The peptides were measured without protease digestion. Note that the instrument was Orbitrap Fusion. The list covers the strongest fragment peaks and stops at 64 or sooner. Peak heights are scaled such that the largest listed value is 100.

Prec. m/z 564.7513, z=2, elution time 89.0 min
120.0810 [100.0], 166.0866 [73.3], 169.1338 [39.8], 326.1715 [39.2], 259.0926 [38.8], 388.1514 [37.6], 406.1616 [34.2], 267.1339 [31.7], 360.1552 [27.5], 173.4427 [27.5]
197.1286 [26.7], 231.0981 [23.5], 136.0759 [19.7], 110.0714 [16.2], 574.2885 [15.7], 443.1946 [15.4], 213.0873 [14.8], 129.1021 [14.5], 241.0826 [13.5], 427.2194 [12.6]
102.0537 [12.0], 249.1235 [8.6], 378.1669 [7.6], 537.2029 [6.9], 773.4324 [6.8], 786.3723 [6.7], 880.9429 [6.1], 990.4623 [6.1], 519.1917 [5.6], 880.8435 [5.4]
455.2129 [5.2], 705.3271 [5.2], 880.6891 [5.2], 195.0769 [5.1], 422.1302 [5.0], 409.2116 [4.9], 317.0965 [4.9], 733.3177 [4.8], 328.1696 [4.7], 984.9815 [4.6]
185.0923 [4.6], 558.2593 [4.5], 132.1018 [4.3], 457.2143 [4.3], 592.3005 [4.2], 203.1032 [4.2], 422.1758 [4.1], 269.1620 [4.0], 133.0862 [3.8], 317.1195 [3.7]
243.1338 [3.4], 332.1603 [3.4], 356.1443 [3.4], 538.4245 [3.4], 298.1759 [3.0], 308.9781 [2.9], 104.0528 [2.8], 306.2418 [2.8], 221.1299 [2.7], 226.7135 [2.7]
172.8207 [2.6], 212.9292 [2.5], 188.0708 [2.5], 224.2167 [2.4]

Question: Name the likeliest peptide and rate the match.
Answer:
  EEFMPVETF: 0.99

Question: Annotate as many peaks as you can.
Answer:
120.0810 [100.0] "immonium F", 166.0866 [73.3] "y1", 169.1338 [39.8] "int PV-CO", 326.1715 [39.2] "int PVE", 259.0926 [38.8] "b2", 388.1514 [37.6] "b3-H2O", 406.1616 [34.2] "b3", 267.1339 [31.7] "y2", 360.1552 [27.5] "?", 173.4427 [27.5] "?"
197.1286 [26.7] "int PV", 231.0981 [23.5] "a2", 136.0759 [19.7] "?", 110.0714 [16.2] "?", 574.2885 [15.7] "y5-H2O", 443.1946 [15.4] "?", 213.0873 [14.8] "?", 129.1021 [14.5] "?", 241.0826 [13.5] "b2-H2O", 427.2194 [12.6] "int PVET"
102.0537 [12.0] "a1", 249.1235 [8.6] "y2-H2O", 378.1669 [7.6] "a3", 537.2029 [6.9] "b4", 773.4324 [6.8] "?", 786.3723 [6.7] "?", 880.9429 [6.1] "?", 990.4623 [6.1] "?", 519.1917 [5.6] "b4-H2O", 880.8435 [5.4] "?"
455.2129 [5.2] "?", 705.3271 [5.2] "y6-H2O", 880.6891 [5.2] "?", 195.0769 [5.1] "?", 422.1302 [5.0] "?", 409.2116 [4.9] "?", 317.0965 [4.9] "?", 733.3177 [4.8] "b6", 328.1696 [4.7] "int MPV", 984.9815 [4.6] "?"
185.0923 [4.6] "?", 558.2593 [4.5] "?", 132.1018 [4.3] "?", 457.2143 [4.3] "int MPVE", 592.3005 [4.2] "y5", 203.1032 [4.2] "?", 422.1758 [4.1] "?", 269.1620 [4.0] "?", 133.0862 [3.8] "?", 317.1195 [3.7] "?"
243.1338 [3.4] "?", 332.1603 [3.4] "?", 356.1443 [3.4] "?", 538.4245 [3.4] "?", 298.1759 [3.0] "?", 308.9781 [2.9] "?", 104.0528 [2.8] "immonium M", 306.2418 [2.8] "?", 221.1299 [2.7] "?", 226.7135 [2.7] "?"
172.8207 [2.6] "?", 212.9292 [2.5] "?", 188.0708 [2.5] "?", 224.2167 [2.4] "?"